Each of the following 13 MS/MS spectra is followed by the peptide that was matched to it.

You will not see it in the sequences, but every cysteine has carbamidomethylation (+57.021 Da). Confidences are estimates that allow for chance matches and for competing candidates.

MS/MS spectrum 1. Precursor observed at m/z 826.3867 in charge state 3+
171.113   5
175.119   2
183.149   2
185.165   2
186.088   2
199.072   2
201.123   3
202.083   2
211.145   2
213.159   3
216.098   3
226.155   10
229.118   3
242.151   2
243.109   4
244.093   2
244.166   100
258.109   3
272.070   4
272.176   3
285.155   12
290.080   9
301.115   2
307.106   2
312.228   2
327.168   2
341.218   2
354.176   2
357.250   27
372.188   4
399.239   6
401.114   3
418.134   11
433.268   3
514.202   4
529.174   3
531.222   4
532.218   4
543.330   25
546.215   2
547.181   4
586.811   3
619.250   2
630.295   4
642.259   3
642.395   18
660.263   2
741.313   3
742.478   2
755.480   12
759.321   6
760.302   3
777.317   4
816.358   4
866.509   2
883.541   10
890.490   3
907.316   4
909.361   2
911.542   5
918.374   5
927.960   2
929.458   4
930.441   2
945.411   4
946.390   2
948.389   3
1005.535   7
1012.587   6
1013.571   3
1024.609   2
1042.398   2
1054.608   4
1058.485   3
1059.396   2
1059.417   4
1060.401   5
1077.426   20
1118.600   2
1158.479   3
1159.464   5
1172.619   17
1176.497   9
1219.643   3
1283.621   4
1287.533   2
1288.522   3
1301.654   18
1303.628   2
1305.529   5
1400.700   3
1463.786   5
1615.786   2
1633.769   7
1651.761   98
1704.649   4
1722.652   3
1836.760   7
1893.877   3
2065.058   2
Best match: GINSCSGTGNEVECEQLVWIPK
Match probability: 99%
Assigned peaks: 171.113 is b2; 183.149 is internal IP-CO; 185.165 is internal LV-CO; 201.123 is internal EV-CO; 202.083 is internal NS; 211.145 is internal IP; 213.159 is internal LV; 216.098 is internal GTG; 226.155 is y2-H2O; 229.118 is internal EV; 242.151 is internal QL; 244.093 is internal NE; 244.166 is y2; 258.109 is internal EQ; 272.070 is internal EC-H2O; 285.155 is b3; 290.080 is internal EC; 301.115 is internal GNE; 341.218 is internal QLV; 354.176 is b4-H2O; 357.250 is y3; 372.188 is b4; 399.239 is internal LVW; 514.202 is b5-H2O; 531.222 is internal CEQL; 532.218 is b5; 543.330 is y4; 547.181 is internal ECEQ; 586.811 is y9^2+; 619.250 is b6; 642.395 is y5; 755.480 is y6; 760.302 is b8-NH3; 777.317 is b8; 866.509 is y7-NH3; 883.541 is y7; 948.389 is b10; 1012.587 is y8; 1059.417 is b11-H2O; 1060.401 is b11-NH3; 1077.426 is b11; 1158.479 is b12-H2O; 1159.464 is b12-NH3; 1172.619 is y9; 1176.497 is b12; 1287.533 is b13-H2O; 1288.522 is b13-NH3; 1301.654 is y10; 1305.529 is b13; 1704.649 is b16-H2O; 1722.652 is b16

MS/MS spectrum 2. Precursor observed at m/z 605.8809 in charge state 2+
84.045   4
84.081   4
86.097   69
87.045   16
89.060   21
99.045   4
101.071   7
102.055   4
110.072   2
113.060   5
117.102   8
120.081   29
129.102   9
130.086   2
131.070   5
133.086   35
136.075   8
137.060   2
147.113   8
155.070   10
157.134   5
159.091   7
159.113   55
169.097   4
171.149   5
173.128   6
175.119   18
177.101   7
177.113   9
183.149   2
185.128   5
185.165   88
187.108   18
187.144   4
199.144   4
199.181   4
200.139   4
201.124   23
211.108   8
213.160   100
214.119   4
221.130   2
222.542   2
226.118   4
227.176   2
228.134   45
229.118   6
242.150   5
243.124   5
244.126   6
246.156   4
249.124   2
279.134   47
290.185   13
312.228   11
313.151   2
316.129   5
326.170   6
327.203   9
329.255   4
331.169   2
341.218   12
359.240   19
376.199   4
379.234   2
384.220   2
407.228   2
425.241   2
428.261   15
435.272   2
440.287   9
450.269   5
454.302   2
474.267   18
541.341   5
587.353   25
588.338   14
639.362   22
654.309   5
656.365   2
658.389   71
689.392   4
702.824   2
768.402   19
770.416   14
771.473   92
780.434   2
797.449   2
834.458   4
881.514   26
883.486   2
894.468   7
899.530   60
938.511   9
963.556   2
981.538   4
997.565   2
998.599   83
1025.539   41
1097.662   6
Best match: IVVQLALDLAR
Match probability: 99%
Assigned peaks: 84.045 is immonium Q-NH3; 86.097 is immonium L/I; 101.071 is immonium Q; 157.134 is internal LA-CO; 171.149 is internal VV-CO; 175.119 is y1; 185.128 is internal LA; 185.165 is a2; 199.144 is internal VV; 200.139 is internal VQ-CO; 201.124 is internal LD-CO; 213.160 is b2; 228.134 is internal VQ; 229.118 is internal LD; 242.150 is internal QL; 246.156 is y2; 312.228 is b3; 327.203 is internal VVQ; 341.218 is internal VQL; 359.240 is y3; 440.287 is b4; 450.269 is y8^2+; 474.267 is y4; 587.353 is y5; 658.389 is y6; 771.473 is y7; 881.514 is y8-H2O; 899.530 is y8; 998.599 is y9; 1097.662 is y10

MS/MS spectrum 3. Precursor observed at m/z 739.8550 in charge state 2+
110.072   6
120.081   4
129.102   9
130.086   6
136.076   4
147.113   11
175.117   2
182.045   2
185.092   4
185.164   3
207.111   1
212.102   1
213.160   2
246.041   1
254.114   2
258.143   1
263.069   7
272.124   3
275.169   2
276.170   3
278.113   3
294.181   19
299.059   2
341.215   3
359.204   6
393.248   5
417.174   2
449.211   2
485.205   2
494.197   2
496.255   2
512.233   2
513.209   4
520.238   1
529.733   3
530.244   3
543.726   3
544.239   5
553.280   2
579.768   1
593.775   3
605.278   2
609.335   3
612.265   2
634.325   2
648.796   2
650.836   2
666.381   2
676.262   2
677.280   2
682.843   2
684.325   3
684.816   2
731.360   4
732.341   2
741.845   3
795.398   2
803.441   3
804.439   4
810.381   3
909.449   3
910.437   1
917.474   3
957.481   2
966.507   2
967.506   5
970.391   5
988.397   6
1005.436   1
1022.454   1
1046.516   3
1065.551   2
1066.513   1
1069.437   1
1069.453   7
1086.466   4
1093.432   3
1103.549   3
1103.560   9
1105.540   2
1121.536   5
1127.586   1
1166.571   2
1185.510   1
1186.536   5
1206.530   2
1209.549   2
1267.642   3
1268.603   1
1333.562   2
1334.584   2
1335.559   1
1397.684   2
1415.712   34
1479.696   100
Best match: DM[+15.9949]IHYHSSVVFK
Match probability: 99%
Assigned peaks: 110.072 is immonium H; 120.081 is immonium F; 129.102 is y1-H2O; 130.086 is y1-NH3; 136.076 is immonium Y; 147.113 is y1; 263.069 is b2; 276.170 is y2-H2O; 294.181 is y2; 393.248 is y3; 449.211 is b4-CH4SO; 494.197 is b8^2+; 513.209 is b4; 666.381 is y6; 803.441 is y7; 966.507 is y8; 1086.466 is b9; 1103.560 is y9; 1121.536 is b10-CH4SO; 1268.603 is b11-CH4SO

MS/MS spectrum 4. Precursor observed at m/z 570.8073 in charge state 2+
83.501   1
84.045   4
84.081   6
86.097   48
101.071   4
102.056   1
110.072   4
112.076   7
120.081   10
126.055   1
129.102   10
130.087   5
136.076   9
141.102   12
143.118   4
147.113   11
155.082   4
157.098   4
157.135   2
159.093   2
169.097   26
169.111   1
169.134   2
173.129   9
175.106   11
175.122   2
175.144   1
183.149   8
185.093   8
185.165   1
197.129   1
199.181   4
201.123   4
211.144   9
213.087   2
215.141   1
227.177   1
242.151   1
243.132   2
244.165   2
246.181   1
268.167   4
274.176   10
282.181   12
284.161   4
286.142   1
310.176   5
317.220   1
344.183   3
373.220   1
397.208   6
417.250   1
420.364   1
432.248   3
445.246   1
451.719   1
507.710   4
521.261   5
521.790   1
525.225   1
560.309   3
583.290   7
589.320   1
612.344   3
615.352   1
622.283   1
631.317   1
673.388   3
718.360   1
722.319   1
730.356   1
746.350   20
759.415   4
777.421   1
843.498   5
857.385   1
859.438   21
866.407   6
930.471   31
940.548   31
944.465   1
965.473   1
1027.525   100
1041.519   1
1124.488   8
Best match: IPAIYWSYK
Match probability: 99%
Assigned peaks: 84.081 is immonium K-NH3; 86.097 is immonium L/I; 129.102 is y1-H2O; 130.087 is y1-NH3; 136.076 is immonium Y; 141.102 is internal PA-CO; 147.113 is y1; 159.093 is immonium W; 169.097 is internal PA; 183.149 is a2; 211.144 is b2; 282.181 is b3; 310.176 is y2; 397.208 is y3; 445.246 is internal PAIY; 583.290 is y4; 718.360 is internal PAIYWS; 746.350 is y5; 859.438 is y6; 930.471 is y7; 1027.525 is y8

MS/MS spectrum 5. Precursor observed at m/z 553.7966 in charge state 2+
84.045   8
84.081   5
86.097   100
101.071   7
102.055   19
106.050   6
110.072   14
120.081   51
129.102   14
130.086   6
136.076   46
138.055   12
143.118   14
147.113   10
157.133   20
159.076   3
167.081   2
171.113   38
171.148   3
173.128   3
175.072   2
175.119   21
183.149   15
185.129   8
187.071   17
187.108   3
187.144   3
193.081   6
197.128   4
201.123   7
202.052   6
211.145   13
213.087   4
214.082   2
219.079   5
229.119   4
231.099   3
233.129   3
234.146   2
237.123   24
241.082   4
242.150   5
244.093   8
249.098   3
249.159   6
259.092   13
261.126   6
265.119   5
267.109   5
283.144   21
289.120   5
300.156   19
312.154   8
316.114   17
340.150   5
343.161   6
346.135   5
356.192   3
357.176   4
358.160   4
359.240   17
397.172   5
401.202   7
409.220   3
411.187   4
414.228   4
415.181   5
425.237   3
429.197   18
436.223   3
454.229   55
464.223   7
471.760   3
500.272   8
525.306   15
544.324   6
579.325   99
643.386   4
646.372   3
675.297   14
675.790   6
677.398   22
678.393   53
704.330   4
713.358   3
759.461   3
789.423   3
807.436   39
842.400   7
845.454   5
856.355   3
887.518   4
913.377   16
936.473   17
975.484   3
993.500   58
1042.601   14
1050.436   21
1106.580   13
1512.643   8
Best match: LGEEVGYAIR
Match probability: 99%
Assigned peaks: 84.045 is immonium E-H2O; 86.097 is immonium L/I; 102.055 is immonium E; 136.076 is immonium Y; 143.118 is a2; 157.133 is internal AI-CO; 159.076 is internal GE-CO; 171.113 is b2; 175.119 is y1; 185.129 is internal AI; 187.071 is internal GE; 201.123 is internal EV-CO; 229.119 is internal EV; 231.099 is internal EE-CO; 241.082 is internal EE-H2O; 259.092 is internal EE; 300.156 is b3; 316.114 is internal GEE; 340.150 is internal EEV-H2O; 358.160 is internal EEV; 359.240 is y3; 401.202 is a4; 411.187 is b4-H2O; 415.181 is internal GEEV; 429.197 is b4; 579.325 is y5; 678.393 is y6; 789.423 is y7-H2O; 807.436 is y7; 936.473 is y8; 975.484 is y9-H2O; 993.500 is y9; 1106.580 is p

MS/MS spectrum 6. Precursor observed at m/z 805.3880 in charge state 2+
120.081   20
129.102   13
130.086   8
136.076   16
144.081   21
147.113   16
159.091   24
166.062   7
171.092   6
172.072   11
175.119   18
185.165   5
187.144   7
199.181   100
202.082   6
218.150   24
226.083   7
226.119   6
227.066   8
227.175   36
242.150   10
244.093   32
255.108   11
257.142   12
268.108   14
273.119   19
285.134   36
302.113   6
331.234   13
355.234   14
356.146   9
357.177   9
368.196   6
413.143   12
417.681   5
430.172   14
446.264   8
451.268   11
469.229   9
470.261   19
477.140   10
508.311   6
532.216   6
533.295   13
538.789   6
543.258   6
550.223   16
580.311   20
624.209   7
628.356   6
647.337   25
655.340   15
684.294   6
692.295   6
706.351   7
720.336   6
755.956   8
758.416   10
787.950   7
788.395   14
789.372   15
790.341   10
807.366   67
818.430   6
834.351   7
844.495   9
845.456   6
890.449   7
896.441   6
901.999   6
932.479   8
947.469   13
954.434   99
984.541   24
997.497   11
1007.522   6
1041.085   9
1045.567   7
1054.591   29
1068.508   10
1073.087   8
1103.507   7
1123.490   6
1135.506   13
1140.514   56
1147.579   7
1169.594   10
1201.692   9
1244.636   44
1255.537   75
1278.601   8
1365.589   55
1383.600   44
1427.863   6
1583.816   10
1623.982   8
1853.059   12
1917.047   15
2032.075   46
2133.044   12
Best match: LIQDWFCNSDIAK
Match probability: 99%
Assigned peaks: 120.081 is immonium F; 129.102 is y1-H2O; 130.086 is y1-NH3; 147.113 is y1; 159.091 is immonium W; 199.181 is a2; 202.082 is internal NS; 218.150 is y2; 227.175 is b2; 242.150 is internal IQ; 244.093 is internal QD; 302.113 is internal DW; 331.234 is y3; 355.234 is b3; 357.177 is internal IQD; 430.172 is internal QDW; 446.264 is y4; 470.261 is b4; 477.140 is internal CNSD; 533.295 is y5; 543.258 is internal IQDW; 647.337 is y6; 790.341 is y7-NH3; 807.366 is y7; 954.434 is y8; 1123.490 is y9-NH3; 1140.514 is y9; 1255.537 is y10; 1365.589 is y11-H2O; 1383.600 is y11

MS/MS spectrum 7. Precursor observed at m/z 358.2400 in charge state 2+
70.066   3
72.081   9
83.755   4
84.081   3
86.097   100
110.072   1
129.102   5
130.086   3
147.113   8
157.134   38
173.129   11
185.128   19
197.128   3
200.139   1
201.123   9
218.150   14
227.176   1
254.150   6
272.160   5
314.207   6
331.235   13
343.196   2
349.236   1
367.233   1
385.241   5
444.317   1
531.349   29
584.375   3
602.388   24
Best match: LASIIAK
Match probability: 99%
Assigned peaks: 84.081 is immonium K-NH3; 86.097 is immonium L/I; 129.102 is y1-H2O; 130.086 is y1-NH3; 147.113 is y1; 157.134 is a2; 185.128 is b2; 200.139 is y2-H2O; 201.123 is y2-NH3; 218.150 is y2; 227.176 is internal II; 254.150 is b3-H2O; 272.160 is b3; 314.207 is y3-NH3; 331.235 is y3; 349.236 is p-H2O^2+; 367.233 is b4-H2O; 385.241 is b4; 444.317 is y4; 531.349 is y5; 584.375 is y6-H2O; 602.388 is y6

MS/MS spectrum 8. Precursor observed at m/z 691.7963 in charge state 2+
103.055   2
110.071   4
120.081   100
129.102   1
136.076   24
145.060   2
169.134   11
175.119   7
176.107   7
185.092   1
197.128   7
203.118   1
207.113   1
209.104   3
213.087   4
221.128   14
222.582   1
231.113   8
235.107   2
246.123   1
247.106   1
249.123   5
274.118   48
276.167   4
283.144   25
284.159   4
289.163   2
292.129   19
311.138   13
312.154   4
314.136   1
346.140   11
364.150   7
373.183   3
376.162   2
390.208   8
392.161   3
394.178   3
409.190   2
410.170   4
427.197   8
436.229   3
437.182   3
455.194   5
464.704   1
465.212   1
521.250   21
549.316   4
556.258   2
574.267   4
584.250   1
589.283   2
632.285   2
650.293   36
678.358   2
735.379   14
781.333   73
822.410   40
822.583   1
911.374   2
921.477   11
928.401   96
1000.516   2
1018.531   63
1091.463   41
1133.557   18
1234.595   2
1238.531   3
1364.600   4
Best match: GSFYFMEMNTR
Match probability: 99%
Assigned peaks: 120.081 is immonium F; 136.076 is immonium Y; 145.060 is b2; 175.119 is y1; 207.113 is internal SF-CO; 235.107 is internal SF; 274.118 is b3-H2O; 276.167 is y2; 283.144 is internal FY-CO; 292.129 is b3; 311.138 is internal FY; 373.183 is y3-NH3; 390.208 is y3; 427.197 is a4; 437.182 is b4-H2O; 455.194 is b4; 464.704 is y7^2+; 521.250 is y4; 584.250 is b5-H2O; 632.285 is y5-H2O; 650.293 is y5; 781.333 is y6; 911.374 is y7-NH3; 928.401 is y7; 1091.463 is y8; 1238.531 is y9

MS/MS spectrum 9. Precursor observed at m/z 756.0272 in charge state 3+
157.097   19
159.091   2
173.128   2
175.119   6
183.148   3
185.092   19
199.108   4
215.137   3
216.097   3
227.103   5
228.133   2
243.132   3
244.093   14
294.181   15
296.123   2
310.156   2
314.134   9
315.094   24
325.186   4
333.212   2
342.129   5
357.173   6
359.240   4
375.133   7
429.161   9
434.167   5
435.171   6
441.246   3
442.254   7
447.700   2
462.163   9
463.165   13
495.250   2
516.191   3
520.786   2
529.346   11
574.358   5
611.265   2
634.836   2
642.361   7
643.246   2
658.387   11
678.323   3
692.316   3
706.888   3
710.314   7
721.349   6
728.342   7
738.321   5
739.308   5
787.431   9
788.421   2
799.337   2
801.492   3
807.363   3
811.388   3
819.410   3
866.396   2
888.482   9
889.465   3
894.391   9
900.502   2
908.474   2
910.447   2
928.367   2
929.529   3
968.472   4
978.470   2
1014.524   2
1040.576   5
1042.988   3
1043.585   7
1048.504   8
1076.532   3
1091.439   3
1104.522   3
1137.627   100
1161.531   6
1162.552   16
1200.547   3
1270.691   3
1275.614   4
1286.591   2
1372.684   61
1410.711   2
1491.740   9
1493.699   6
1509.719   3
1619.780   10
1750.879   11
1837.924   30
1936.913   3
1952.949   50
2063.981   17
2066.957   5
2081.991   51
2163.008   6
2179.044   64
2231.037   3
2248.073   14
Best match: SPEDSIQHPLNCTEEGLAIR
Match probability: 99%
Assigned peaks: 157.097 is a2; 175.119 is y1; 185.092 is b2; 199.108 is internal PE-CO; 227.103 is internal PE; 228.133 is internal LN; 296.123 is b3-H2O; 314.134 is b3; 325.186 is internal PLN; 342.129 is internal PED; 359.240 is y3; 429.161 is b4; 447.700 is b8^2+; 516.191 is b5; 529.346 is y5; 611.265 is b6-H2O; 658.387 is y6; 787.431 is y7; 819.410 is y14^2+; 866.396 is a8; 888.482 is y8; 894.391 is b8; 968.472 is y17-NH3^2+; 1048.504 is y9; 1076.532 is a10; 1104.522 is b10; 1162.552 is y10; 1372.684 is y12; 1491.740 is y13-H2O; 1619.780 is y14-H2O; 1750.879 is y15; 1837.924 is y16; 1952.949 is y17; 2063.981 is y18-H2O; 2081.991 is y18; 2179.044 is y19

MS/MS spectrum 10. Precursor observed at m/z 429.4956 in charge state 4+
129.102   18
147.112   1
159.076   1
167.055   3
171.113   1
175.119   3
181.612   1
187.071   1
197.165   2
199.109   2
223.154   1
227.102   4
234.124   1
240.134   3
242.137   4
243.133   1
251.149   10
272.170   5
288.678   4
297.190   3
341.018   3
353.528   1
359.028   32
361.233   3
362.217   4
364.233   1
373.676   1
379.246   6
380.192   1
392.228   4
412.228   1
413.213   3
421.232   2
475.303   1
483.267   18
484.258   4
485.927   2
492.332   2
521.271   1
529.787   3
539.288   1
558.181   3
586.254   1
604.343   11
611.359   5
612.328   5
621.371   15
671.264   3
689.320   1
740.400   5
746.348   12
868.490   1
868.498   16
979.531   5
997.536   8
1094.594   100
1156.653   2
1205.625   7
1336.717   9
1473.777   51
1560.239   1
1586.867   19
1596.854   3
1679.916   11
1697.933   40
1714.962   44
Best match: KLHLEPEKEKPNPR
Match probability: 99%
Assigned peaks: 175.119 is y1; 181.612 is b3-NH3^2+; 199.109 is internal EP-CO; 223.154 is internal LH-CO; 227.102 is internal EP; 242.137 is y4^2+; 243.133 is internal LE; 251.149 is internal LH; 272.170 is y2; 361.233 is b3-H2O; 362.217 is b3-NH3; 364.233 is internal LHL; 379.246 is b3; 380.192 is internal HLE; 475.303 is b4-NH3; 483.267 is y4; 492.332 is b4; 539.288 is y9-NH3^2+; 604.343 is b5-NH3; 611.359 is y5; 612.328 is y10^2+; 621.371 is b5; 740.400 is y6; 868.498 is y7; 979.531 is y8-H2O; 997.536 is y8; 1094.594 is y9; 1205.625 is y10-H2O; 1336.717 is y11; 1473.777 is y12; 1586.867 is y13; 1714.962 is p

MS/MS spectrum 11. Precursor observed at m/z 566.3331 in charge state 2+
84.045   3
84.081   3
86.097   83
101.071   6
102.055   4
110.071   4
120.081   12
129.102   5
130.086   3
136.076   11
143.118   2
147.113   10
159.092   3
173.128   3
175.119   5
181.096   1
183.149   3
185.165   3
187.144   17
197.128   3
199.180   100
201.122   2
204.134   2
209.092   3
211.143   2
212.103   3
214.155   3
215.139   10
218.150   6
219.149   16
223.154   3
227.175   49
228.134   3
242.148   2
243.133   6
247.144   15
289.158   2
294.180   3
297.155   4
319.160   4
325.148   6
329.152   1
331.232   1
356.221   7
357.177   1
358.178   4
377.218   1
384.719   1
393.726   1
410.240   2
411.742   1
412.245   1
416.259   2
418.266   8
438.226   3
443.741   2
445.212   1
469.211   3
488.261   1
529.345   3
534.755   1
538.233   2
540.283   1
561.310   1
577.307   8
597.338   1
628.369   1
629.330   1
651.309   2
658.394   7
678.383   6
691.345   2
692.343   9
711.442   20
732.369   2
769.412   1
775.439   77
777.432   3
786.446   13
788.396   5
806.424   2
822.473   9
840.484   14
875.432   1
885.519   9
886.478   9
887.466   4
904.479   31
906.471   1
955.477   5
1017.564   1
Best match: LIEPLM[+15.9949]SLAK isolated at M+1
Match probability: 90%
Assigned peaks: 84.045 is immonium E-H2O; 84.081 is immonium K-NH3; 86.097 is immonium L/I; 102.055 is immonium E; 129.102 is y1-H2O; 130.086 is y1-NH3; 147.113 is y1; 183.149 is internal PL-CO; 199.180 is a2; 201.122 is y2-NH3; 211.143 is internal PL; 215.139 is internal IE-CO; 218.150 is y2; 227.175 is b2; 243.133 is internal IE; 331.232 is y3; 356.221 is b3; 358.178 is internal PLM[+15.9949]; 418.266 is y4; 443.741 is y8-H2O^2+; 445.212 is internal PLM[+15.9949]S; 629.330 is internal PLM[+15.9949]SLA; 678.383 is y6; 711.442 is y7-CH4SO; 775.439 is y7; 840.484 is y8-CH4SO; 886.478 is y8-H2O; 904.479 is y8; 1017.564 is y9
Probable second peptide in the scan: VFVQEILQR/2 at m/z 566.33, with 175.119 is y1; 247.144 is b2; 416.259 is y3; 529.345 is y4; 786.446 is y6; 885.519 is y7

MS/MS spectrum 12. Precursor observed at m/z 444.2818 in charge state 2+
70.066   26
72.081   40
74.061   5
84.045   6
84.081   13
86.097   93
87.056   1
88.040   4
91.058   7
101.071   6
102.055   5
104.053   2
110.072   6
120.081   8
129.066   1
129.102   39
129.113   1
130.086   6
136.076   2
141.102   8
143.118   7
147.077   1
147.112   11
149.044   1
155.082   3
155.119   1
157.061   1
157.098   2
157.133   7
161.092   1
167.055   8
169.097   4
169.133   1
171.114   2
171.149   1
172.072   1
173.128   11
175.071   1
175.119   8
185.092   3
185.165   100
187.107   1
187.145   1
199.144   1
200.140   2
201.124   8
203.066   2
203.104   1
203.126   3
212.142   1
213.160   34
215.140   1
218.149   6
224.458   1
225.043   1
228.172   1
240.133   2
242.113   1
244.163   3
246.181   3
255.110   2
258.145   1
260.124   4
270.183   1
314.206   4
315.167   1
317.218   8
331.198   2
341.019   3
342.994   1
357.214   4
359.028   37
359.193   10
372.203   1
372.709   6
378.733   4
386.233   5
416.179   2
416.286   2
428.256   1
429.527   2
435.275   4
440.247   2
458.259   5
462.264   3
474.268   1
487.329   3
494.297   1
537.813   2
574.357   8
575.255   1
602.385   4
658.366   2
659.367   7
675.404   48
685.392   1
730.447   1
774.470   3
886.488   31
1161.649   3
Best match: LVTSAVVAK
Match probability: 99%
Assigned peaks: 72.081 is immonium V; 74.061 is immonium T; 84.081 is immonium K-NH3; 86.097 is immonium L/I; 129.102 is y1-H2O; 130.086 is y1-NH3; 143.118 is internal AV-CO; 147.112 is y1; 171.114 is internal AV; 171.149 is internal VV-CO; 185.165 is a2; 199.144 is internal VV; 200.140 is y2-H2O; 201.124 is y2-NH3; 213.160 is b2; 218.149 is y2; 240.133 is internal SAV-H2O; 242.113 is internal TSA-H2O; 244.163 is y5^2+; 258.145 is internal SAV; 260.124 is internal TSA; 270.183 is internal AVV; 314.206 is b3; 317.218 is y3; 357.214 is internal SAVV; 359.193 is internal VTSA; 378.733 is y8-H2O^2+; 416.286 is y4; 435.275 is p-H2O^2+; 487.329 is y5; 574.357 is y6; 675.404 is y7; 774.470 is y8

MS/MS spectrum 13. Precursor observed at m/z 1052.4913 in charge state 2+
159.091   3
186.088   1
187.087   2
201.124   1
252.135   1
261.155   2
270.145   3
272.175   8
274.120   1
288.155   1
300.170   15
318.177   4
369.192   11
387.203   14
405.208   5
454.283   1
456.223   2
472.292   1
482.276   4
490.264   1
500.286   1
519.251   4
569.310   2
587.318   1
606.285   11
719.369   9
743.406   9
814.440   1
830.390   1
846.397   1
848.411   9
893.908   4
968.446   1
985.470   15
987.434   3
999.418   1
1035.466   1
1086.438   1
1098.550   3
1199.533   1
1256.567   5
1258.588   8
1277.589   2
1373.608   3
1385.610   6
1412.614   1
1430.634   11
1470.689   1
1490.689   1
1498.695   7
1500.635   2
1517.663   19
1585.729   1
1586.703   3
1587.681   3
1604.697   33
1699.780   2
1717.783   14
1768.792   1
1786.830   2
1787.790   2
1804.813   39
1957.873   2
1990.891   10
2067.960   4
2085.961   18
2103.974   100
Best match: LWSLSSGDCIHELSNSGNK
Match probability: 99%
Assigned peaks: 159.091 is immonium W; 201.124 is internal SL; 261.155 is y2; 270.145 is internal SLS-H2O; 272.175 is a2; 274.120 is internal WS; 288.155 is internal SLS; 300.170 is b2; 318.177 is y3; 369.192 is b3-H2O; 387.203 is b3; 405.208 is y4; 472.292 is a4; 482.276 is b4-H2O; 500.286 is b4; 519.251 is y5; 569.310 is b5-H2O; 587.318 is b5; 606.285 is y6; 719.369 is y7; 846.397 is b8; 848.411 is y8; 893.908 is b16^2+; 968.446 is y9-NH3; 985.470 is y9; 987.434 is y18-NH3^2+; 1098.550 is y10; 1256.567 is b11; 1258.588 is y11; 1373.608 is y12; 1385.610 is b12; 1412.614 is y13-H2O; 1430.634 is y13; 1498.695 is b13; 1500.635 is y14-NH3; 1517.663 is y14; 1585.729 is b14; 1587.681 is y15-NH3; 1604.697 is y15; 1699.780 is b15; 1717.783 is y16; 1768.792 is b16-H2O; 1787.790 is y17-NH3; 1804.813 is y17; 1957.873 is b18; 1990.891 is y18; 2103.974 is p

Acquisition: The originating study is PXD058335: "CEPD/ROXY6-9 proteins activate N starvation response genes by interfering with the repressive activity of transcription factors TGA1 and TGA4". Sample source (organism): Arabidopsis thaliana. The proteins had been digested by trypsin. The instrument in this experiment was Q Exactive HF. Where isotope peaks gave a fragment's charge, it was converted to its singly charged m/z.